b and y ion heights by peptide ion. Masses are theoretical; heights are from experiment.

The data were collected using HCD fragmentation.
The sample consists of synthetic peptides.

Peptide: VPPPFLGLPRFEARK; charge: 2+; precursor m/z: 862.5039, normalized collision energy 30
147.113 | 4 y1
197.128 | 41 b2
294.181 | 8 b3
303.214 | 2 y2
374.251 | 49 y3
503.294 | 2 y4
650.362 | 4 y5
651.386 | 5 b6
715.917 | 4 y12++
764.443 | 41 y13++
789.451 | 21 b14++
812.970 | 100 y14++
821.492 | 2 b8
903.516 | 4 y7
1073.621 | 4 y9
1350.757 | 20 b12
1430.827 | 7 y12
1527.879 | 21 y13

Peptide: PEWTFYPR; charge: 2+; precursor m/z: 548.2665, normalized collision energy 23
175.119 | 1 y1
227.103 | 70 b2
272.172 | 10 y2
413.182 | 18 b3
435.235 | 16 y3
499.740 | 1 y7++
514.230 | 8 b4
582.303 | 22 y4
661.298 | 4 b5
683.351 | 36 y5
824.361 | 4 b6
869.430 | 100 y6
998.473 | 22 y7

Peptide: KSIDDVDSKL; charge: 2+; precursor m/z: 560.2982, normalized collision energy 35
132.102 | 11 y1
216.134 | 100 b2
260.197 | 37 y2
329.218 | 18 b3
347.229 | 65 y3
444.245 | 24 b4
462.256 | 23 y4
494.751 | 5 b9++
496.251 | 3 y9++
559.272 | 26 b5
561.324 | 14 y5
658.341 | 26 b6
676.351 | 14 y6
773.368 | 74 b7
791.378 | 24 y7
860.400 | 31 b8
904.462 | 19 y8
988.495 | 7 b9
991.494 | 39 y9

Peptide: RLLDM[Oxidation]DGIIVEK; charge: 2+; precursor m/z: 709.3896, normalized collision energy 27
147.113 | 40 y1
276.155 | 59 y2
375.224 | 50 y3
409.197 | 5 b7++
465.739 | 23 b8++
488.308 | 21 y4
498.303 | 50 b4
522.281 | 21 b9++
571.816 | 7 b10++
658.413 | 43 y6
760.366 | 35 b6
773.440 | 5 y7
817.387 | 19 b7
920.476 | 27 y8
930.471 | 92 b8
1043.555 | 100 b9
1142.624 | 82 b10
1261.671 | 5 y11
1271.666 | 57 b11

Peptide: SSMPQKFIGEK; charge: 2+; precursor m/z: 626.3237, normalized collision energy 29
147.113 | 13 y1
175.071 | 11 b2
276.155 | 2 y2
306.112 | 2 b3
333.177 | 15 y3
446.261 | 5 y4
473.771 | 99 y8++
539.292 | 29 y9++
582.808 | 8 y10++
593.329 | 10 y5
659.318 | 1 b6
721.424 | 13 y6
806.387 | 5 b7
849.483 | 9 y7
919.471 | 6 b8
946.536 | 100 y8
976.492 | 3 b9
1077.576 | 6 y9
1105.535 | 4 b10

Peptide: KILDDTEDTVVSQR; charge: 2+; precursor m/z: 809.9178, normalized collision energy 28
175.119 | 52 y1
242.186 | 30 b2
355.270 | 37 b3
390.210 | 47 y3
470.297 | 42 b4
489.278 | 33 y4
585.324 | 24 b5
588.346 | 26 y5
686.372 | 18 b6
689.394 | 52 y6
804.421 | 42 y7
930.441 | 21 b8
933.464 | 46 y8
1034.511 | 72 y9
1130.558 | 16 b10
1149.538 | 70 y10
1264.565 | 67 y11
1377.649 | 100 y12

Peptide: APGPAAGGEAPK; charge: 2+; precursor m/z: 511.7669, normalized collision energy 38
147.113 | 23 y1
169.097 | 51 b2
226.119 | 41 b3
244.166 | 100 y2
315.203 | 23 y3
323.171 | 17 b4
394.208 | 7 b5
399.211 | 54 y9++
476.248 | 39 y11++
501.267 | 6 y5
558.288 | 71 y6
629.325 | 69 y7
700.362 | 32 y8
708.331 | 9 b9
797.415 | 23 y9
854.437 | 52 y10